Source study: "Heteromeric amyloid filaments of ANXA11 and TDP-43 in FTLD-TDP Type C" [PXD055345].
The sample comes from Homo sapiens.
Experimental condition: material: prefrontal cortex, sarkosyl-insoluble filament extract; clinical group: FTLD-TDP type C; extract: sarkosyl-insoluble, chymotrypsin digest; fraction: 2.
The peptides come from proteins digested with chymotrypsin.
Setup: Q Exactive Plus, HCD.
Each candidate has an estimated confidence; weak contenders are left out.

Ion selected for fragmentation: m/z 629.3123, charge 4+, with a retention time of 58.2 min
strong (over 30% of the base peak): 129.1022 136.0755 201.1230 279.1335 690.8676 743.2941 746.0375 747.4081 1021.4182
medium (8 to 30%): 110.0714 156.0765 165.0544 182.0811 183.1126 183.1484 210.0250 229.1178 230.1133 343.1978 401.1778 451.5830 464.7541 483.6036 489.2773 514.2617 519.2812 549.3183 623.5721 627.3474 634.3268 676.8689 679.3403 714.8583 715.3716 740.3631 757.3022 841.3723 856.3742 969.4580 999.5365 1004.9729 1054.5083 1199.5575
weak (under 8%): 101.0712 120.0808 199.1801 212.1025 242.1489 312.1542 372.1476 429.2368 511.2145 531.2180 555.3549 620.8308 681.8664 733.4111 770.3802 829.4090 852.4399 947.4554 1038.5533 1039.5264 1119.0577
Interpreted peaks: 110.07 imm(H), 136.08 imm(Y), 182.08 y1, 279.13 y2, 343.20 b3, 511.21 y9++, 519.28 b9++, 555.35 b5, 634.33 b11++, 681.87 b12-H2O++, 690.87 b12++, 746.04 b20+++, 747.41 b13++, 852.44 b7, 1021.42 y9
Match: KVDLVC(cam)HGKTEIIPDRDGSDPY 90%
Formula: C108H172N30O37S
Theoretical neutral mass: 2513.2220 Da
Precursor mass error: -0.8 ppm
From protein: Ethanolamine-phosphate cytidylyltransferase (PCYT2, Q99447)
Residues: 301-322
Residues whose order the peaks leave open: K1-D3, L4-V5, C6-H7, G8-K9, T10-E11, P14-D20